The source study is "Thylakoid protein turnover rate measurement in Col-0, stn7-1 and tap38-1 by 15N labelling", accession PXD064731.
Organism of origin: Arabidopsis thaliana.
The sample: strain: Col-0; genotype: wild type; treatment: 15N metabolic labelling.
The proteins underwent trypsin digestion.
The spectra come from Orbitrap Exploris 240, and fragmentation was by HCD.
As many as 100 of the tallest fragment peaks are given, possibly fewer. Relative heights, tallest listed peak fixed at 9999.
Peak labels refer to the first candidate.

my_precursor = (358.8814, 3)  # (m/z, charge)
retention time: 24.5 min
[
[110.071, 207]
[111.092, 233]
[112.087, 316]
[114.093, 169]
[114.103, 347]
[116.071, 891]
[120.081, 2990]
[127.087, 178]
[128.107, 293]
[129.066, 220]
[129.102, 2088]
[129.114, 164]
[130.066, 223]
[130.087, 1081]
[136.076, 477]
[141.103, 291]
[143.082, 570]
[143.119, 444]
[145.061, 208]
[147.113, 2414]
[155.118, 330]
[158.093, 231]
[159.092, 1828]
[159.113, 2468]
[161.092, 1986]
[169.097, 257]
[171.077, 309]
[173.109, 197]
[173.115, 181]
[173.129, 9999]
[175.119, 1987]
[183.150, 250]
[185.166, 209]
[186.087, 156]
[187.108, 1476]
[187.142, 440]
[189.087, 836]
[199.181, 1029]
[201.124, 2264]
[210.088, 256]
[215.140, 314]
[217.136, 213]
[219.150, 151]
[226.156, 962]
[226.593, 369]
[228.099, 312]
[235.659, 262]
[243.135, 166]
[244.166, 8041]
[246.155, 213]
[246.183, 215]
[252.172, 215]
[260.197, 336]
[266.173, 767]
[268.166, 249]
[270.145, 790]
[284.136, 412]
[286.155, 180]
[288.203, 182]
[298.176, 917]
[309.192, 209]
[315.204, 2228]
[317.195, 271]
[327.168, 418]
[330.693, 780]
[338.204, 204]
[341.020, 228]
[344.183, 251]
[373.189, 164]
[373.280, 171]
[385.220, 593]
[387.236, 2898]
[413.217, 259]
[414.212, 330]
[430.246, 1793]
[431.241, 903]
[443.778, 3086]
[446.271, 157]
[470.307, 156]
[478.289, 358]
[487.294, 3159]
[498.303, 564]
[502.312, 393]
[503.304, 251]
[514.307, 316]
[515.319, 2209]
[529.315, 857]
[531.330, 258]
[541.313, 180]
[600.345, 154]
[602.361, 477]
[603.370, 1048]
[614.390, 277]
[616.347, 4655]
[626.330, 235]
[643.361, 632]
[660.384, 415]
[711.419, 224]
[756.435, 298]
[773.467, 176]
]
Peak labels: [(175.12, "y1"), (266.17, "y4^2"), (660.38, "y5"), (330.69, "y5^2"), (773.47, "y6"), (387.24, "y6^2"), (443.78, "y7^2"), (487.29, "y8^2"), (189.09, "b2"), (158.09, "y1-NH3"), (514.31, "y4-NH3"), (756.44, "y6-NH3"), (478.29, "y8-H2O^2"), (171.08, "b2-H2O"), (161.09, "a2"), (112.09, "imm(R-NH3)"), (129.11, "imm(R)")]
Proposed peptide: TSLIESIRR
Probability correct: 99%
Other possibilities: none
Formula: C45H83N15O15
Monoisotopic mass: 1073.6193 Da
Precursor error: +2.8 ppm
Cleavages seen: 6 of 8
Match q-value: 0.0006
Observed mass: 1073.622 Da
Order not shown by the fragments: S6-R8